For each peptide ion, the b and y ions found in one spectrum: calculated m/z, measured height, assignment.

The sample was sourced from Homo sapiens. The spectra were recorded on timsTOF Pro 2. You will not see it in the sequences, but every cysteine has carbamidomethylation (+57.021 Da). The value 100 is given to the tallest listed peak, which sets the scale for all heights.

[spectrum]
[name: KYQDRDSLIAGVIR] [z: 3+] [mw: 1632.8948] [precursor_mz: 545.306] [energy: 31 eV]
ProductMz, norm. int., label
288.203, 38, y2
387.271, 17, y3
420.224, 22, b3
444.293, 57, y4
503.751, 27, b8²⁺
515.330, 41, y5
535.251, 21, b4
550.333, 25, y10²⁺
560.293, 44, b9²⁺
595.812, 43, b10²⁺
607.846, 38, y11²⁺
628.414, 27, y6
671.875, 100, y12²⁺
691.352, 47, b5
741.498, 23, y7
753.407, 53, y13²⁺
828.530, 25, y8
893.411, 23, b7
943.557, 18, y9
1006.495, 19, b8
1190.616, 25, b10

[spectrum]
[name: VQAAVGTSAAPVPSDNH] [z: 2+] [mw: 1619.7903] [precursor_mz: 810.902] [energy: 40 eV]
ProductMz, norm. int., label
299.171, 57, b3
370.208, 62, b4
469.277, 42, b5
472.179, 32, y4
526.298, 62, b6
569.231, 100, y5
627.346, 14, b7
668.300, 38, y6
714.378, 33, b8
765.353, 57, y7
785.415, 32, b9
836.390, 46, y8
856.452, 14, b10
907.427, 53, y9
953.505, 51, b11
994.459, 28, y10
1052.573, 42, b12
1095.506, 38, y11
1152.528, 87, y12
1251.596, 33, y13
1322.634, 35, y14
1351.685, 14, b15
1393.671, 33, y15

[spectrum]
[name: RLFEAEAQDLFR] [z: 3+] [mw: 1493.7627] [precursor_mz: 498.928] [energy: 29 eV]
ProductMz, norm. int., label
218.139, 55, y3²⁺
322.187, 50, y2
435.271, 36, y3
546.303, 54, b4
550.298, 100, y4
617.341, 71, b5
678.357, 57, y5
746.383, 68, b6
749.394, 25, y6
817.420, 77, b7
878.437, 56, y7
1060.506, 42, b9

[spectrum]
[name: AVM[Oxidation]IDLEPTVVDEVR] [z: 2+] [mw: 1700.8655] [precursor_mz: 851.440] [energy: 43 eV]
ProductMz, norm. int., label
318.148, 82, b3
431.232, 51, b4
518.257, 9, y4
546.259, 54, b5
617.325, 56, y5
659.343, 9, b6
716.394, 31, y6
788.386, 61, b7
914.494, 76, y8
1043.537, 100, y9
1156.621, 18, y10
1271.648, 29, y11
1384.732, 30, y12

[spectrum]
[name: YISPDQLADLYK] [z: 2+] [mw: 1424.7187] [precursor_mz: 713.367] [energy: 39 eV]
ProductMz, norm. int., label
277.155, 26, b2
310.176, 20, y2
364.187, 21, b3
423.260, 8, y3
461.239, 4, b4
538.287, 29, y4
576.266, 5, b5
609.324, 47, y5
704.325, 4, b6
722.408, 39, y6
817.409, 7, b7
850.467, 20, y7
888.446, 10, b8
965.494, 27, y8
1003.473, 13, b9
1062.547, 83, y9
1116.557, 5, b10
1149.579, 100, y10
1262.663, 4, y11
1279.620, 4, b11

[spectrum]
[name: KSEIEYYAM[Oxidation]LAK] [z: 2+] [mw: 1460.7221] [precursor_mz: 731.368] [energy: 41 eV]
ProductMz, norm. int., label
331.234, 33, y3
345.177, 56, b3
458.261, 49, b4
478.269, 100, y4
549.307, 64, y5
587.304, 53, b5
712.370, 39, y6
750.367, 57, b6
875.433, 69, y7
913.430, 22, b7
984.467, 26, b8
1004.476, 95, y8
1117.560, 57, y9
1131.503, 69, b9
1244.587, 16, b10
1246.602, 20, y10
1315.624, 47, b11
1333.634, 36, y11

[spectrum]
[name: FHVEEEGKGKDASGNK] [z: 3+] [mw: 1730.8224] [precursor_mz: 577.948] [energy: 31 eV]
ProductMz, norm. int., label
261.156, 55, y2
285.135, 50, b2
384.203, 30, b3
388.698, 68, y8²⁺
405.209, 32, y4
476.246, 40, y5
481.257, 47, y10²⁺
545.778, 37, y11²⁺
571.285, 58, b10²⁺
591.273, 48, y6
610.299, 68, y12²⁺
642.288, 47, b5
674.821, 100, y13²⁺
707.833, 43, b13²⁺
724.355, 66, y14²⁺
771.331, 12, b6
776.390, 30, y8
793.366, 78, b15²⁺
828.352, 28, b7
956.447, 60, b8
1090.549, 58, y11

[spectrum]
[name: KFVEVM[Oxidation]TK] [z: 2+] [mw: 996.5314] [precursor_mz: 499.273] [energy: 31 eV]
ProductMz, norm. int., label
248.160, 76, y2
276.171, 48, b2
375.239, 42, b3
395.196, 73, y3
494.264, 63, y4
603.350, 64, b5
623.307, 100, y5
722.375, 89, y6
750.385, 48, b6
851.433, 50, b7
869.444, 83, y7

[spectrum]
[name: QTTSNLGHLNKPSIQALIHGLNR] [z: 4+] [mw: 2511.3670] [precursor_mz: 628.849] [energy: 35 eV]
ProductMz, norm. int., label
298.667, 37, y5²⁺
355.209, 100, y6²⁺
420.204, 21, b8²⁺
459.267, 32, y4
511.299, 30, y9²⁺
567.841, 44, y10²⁺
596.326, 26, y5
611.357, 40, y11²⁺
659.883, 53, y12²⁺
702.342, 27, b7
709.410, 30, y6
746.399, 37, b14²⁺
780.952, 29, y14²⁺
822.494, 23, y7
837.494, 34, y15²⁺
893.532, 22, y8
902.489, 4, b17²⁺
952.485, 38, b9
1021.590, 33, y9
1134.674, 9, y10
1221.706, 9, y11
1318.759, 20, y12
1560.897, 29, y14

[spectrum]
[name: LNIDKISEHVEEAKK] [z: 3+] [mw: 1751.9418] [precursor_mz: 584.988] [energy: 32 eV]
ProductMz, norm. int., label
228.134, 29, b2
275.208, 28, y2
341.218, 32, b3
346.245, 22, y3
420.732, 54, y7²⁺
457.253, 17, b8²⁺
475.287, 19, y4
525.783, 31, b9²⁺
528.770, 46, y9²⁺
584.340, 41, b5
585.312, 100, y10²⁺
604.330, 26, y5
639.838, 48, b11²⁺
649.359, 48, y11²⁺
703.398, 21, y6
704.359, 37, b12²⁺
706.873, 60, y12²⁺
739.878, 9, b13²⁺
763.415, 33, y13²⁺
784.456, 20, b7
803.925, 51, b14²⁺
820.436, 43, y14²⁺
840.457, 19, y7
913.499, 15, b8
969.500, 10, y8
1056.532, 21, y9
1169.616, 26, y10
1297.711, 19, y11
1407.711, 11, b12
1606.844, 4, b14

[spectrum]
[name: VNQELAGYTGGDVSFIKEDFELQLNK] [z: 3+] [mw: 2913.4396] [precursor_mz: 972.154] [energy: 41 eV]
ProductMz, norm. int., label
261.156, 32, y2
342.177, 72, b3
374.240, 50, y3
471.220, 59, b4
502.298, 28, y4
568.285, 77, y9²⁺
584.304, 64, b5
615.382, 30, y5
632.333, 47, y10²⁺
655.341, 82, b6
712.362, 49, b7
762.409, 77, y12²⁺
855.459, 55, y14²⁺
875.426, 51, b8
891.493, 30, y7
912.973, 63, y15²⁺
941.483, 64, y16²⁺
969.994, 50, y17²⁺
976.473, 12, b9
1006.520, 39, y8
1020.518, 34, y18²⁺
1102.050, 47, y19²⁺
1130.560, 40, y20²⁺
1135.563, 28, y9
1166.079, 69, y21²⁺
1207.082, 43, b22²⁺
1222.621, 100, y22²⁺
1263.658, 6, y10
1271.111, 30, b23²⁺
1287.142, 24, y23²⁺
1351.171, 39, y24²⁺

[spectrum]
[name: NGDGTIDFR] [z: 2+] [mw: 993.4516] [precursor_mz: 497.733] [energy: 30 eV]
ProductMz, norm. int., label
322.187, 100, y2
437.214, 29, y3
550.298, 51, y4
651.346, 25, y5
708.367, 49, y6
823.394, 38, y7
880.416, 6, y8

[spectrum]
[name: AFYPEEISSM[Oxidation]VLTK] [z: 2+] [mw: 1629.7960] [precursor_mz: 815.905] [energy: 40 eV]
ProductMz, norm. int., label
361.245, 65, y3
694.380, 24, y6
737.314, 74, b6
781.412, 56, y7
894.496, 24, y8
1023.539, 100, y9
1249.634, 64, y11

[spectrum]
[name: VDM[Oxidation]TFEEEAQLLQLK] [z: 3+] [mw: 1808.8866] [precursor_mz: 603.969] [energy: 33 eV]
ProductMz, norm. int., label
388.255, 32, y3
463.186, 48, b4
501.340, 37, y4
614.424, 100, y5
739.297, 52, b6
742.482, 40, y6
813.519, 57, y7
868.339, 31, b7
942.562, 36, y8
997.382, 19, b8
1071.604, 20, y9